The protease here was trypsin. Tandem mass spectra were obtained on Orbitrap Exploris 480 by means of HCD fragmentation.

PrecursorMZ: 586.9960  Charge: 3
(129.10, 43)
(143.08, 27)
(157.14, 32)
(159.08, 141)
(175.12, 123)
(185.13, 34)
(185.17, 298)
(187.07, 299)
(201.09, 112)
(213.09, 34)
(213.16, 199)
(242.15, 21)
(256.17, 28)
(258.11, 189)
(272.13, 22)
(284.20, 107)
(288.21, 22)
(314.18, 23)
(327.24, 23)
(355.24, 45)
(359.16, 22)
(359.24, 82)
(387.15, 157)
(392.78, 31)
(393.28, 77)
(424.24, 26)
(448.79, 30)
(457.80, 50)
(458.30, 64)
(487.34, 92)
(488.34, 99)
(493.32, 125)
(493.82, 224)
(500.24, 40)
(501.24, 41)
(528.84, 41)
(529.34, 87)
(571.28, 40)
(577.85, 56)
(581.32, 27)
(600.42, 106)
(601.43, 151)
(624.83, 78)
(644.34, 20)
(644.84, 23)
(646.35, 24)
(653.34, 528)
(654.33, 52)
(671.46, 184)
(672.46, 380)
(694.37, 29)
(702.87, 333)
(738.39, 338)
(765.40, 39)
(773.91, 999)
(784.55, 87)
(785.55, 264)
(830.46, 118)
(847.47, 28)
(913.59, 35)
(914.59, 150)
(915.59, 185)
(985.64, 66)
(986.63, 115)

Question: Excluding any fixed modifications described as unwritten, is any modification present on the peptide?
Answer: Modifications to report: none.

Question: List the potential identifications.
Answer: VLAAVGSGQEAINAFRR - 0.99

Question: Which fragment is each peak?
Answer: 143.08 internal-AA, 157.14 internal-LA-CO, 175.12 y1, 185.13 internal-LA, 185.17 a2, 201.09 internal-EA, 213.16 b2, 242.15 internal-AAV, 256.17 internal-LAA, 284.20 b3, 314.18 internal-EAI, 327.24 a4, 355.24 b4, 493.32 b6-H2O, 581.32 y10++, 624.83 y11++, 644.34 y12-H2O++, 644.84 y12-H2O++ 13C, 646.35 y5-NH3, 653.34 y12++, 694.37 y13-NH3++, 702.87 y13++, 738.39 y14++, 765.40 y15-NH3++, 773.91 y15++, 830.46 y16++
Further peaks fit a co-eluting peptide: DAAELALKAIR (2+, m/z 585.85): 187.07 b2, 258.11 b3, 288.21 y2, 359.24 y3, 387.15 b4, 487.34 y4, 500.24 b5, 571.28 b6, 600.42 y5, 671.46 y6, 784.55 y7, 913.59 y8